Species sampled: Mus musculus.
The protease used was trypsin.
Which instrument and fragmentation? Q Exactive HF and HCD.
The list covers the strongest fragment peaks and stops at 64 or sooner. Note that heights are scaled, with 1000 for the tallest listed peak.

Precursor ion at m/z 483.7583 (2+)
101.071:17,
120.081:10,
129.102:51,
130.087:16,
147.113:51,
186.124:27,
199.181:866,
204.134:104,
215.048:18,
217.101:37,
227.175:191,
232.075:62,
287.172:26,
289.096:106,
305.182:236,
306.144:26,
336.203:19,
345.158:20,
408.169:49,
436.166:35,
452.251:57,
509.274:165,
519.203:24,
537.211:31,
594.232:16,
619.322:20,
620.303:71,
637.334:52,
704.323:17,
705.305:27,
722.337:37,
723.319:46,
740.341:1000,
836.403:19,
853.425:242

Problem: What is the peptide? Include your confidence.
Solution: IICQGFTGK 99%

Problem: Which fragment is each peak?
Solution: Imm-Q = 101.071, Imm-F = 120.081, y(1)-H2O = 129.102, y(1)-NH3 = 130.087, y(1) = 147.113, y(2)-H2O = 186.124, a(2) = 199.181, y(2) = 204.134, int. IC = 217.101, b(2) = 227.175, int. CQ = 232.075, y(3)-H2O = 287.172, int. CQG = 289.096, y(3) = 305.182, int. GFT = 306.144, int. ICQ = 345.158, int. CQGF = 436.166, y(4) = 452.251, y(5) = 509.274, y(6)-H2O = 619.322, y(6)-NH3 = 620.303, y(6) = 637.334, y(7)-H2O = 722.337, y(7)-NH3 = 723.319, y(7) = 740.341, y(8)-NH3 = 836.403, y(8) = 853.425

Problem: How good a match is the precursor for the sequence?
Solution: m/z calculated: 483.7575. Resulting error: +1.7 ppm.

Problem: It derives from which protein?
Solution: Succinate--CoA ligase [ADP/GDP-forming] subunit alpha, mitochondrial (Suclg1, Q9WUM5), residues 58 to 66.

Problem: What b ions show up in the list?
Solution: b2.

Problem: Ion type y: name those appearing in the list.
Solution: y1, y2, y3, y4, y5, y6, y7 and y8.